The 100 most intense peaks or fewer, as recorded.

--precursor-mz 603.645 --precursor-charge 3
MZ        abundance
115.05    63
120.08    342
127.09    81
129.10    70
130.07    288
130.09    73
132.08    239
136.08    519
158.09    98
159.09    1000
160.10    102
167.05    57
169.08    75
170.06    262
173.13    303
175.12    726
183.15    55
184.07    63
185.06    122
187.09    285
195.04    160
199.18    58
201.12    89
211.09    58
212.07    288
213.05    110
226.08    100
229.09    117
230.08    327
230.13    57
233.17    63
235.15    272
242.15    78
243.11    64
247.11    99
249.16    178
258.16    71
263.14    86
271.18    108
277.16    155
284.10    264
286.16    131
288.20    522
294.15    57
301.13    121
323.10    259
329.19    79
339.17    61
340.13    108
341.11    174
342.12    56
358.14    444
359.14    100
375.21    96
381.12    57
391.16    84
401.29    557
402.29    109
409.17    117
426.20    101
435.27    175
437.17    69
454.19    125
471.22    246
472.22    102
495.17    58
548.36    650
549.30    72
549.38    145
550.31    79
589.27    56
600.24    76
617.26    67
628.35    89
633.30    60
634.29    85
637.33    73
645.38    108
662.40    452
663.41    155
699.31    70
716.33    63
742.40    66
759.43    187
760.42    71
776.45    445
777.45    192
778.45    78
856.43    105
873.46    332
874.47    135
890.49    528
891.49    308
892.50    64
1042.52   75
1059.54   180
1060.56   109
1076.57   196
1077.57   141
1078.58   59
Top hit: DNQLYVWNNNFILR (very high, 99%)
Elemental formula: C83H121N23O23; Intensity explained: 69%; Protein match: Adhesion G protein-coupled receptor L2 (ADGRL2, O95490); Residues: 374-387; Taxon: Homo sapiens
Ion assignments: imm F (120.08) | imm Y (136.08) | y1-NH3 (158.09) | imm W (159.09) | imm W isotope (160.10) | y1 (175.12) | b2-H2O (212.07) | b2-NH3 (213.05) | internal-NN (229.09) | b2 (230.08) | internal-YV-CO (235.15) | internal-QL (242.15) | internal-NQ (243.11) | internal-LY-CO (249.16) | internal-VW-CO (258.16) | internal-YV (263.14) | y2-NH3 (271.18) | internal-LY (277.16) | internal-VW (286.16) | y2 (288.20) | internal-WN (301.13) | b3-H2O (340.13) | b3-NH3 (341.11) | b3-NH3 isotope (342.12) | b3 (358.14) | b3 isotope (359.14) | internal-NFI (375.21) | y3 (401.29) | y3 isotope (402.29) | b4-NH3 (454.19) | b4 (471.22) | b4 isotope (472.22) | y4 (548.36) | b5-NH3 (617.26) | b5 (634.29) | y5-NH3 (645.38) | y5 (662.40) | y5 isotope (663.41) | b6-NH3 (716.33) | y6 (776.45) | y6 isotope (777.45) | y6 2nd isotope (778.45) | y7-NH3 (873.46) | y7-NH3 isotope (874.47) | y7 (890.49) | y7 isotope (891.49) | y7 2nd isotope (892.50) | y8-NH3 (1059.54) | y8-NH3 isotope (1060.56) | y8 (1076.57) | y8 isotope (1077.57) | y8 2nd isotope (1078.58)

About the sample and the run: The material is from Homo sapiens. Protein digestion was performed with trypsin. Tandem mass spectra were obtained by HCD.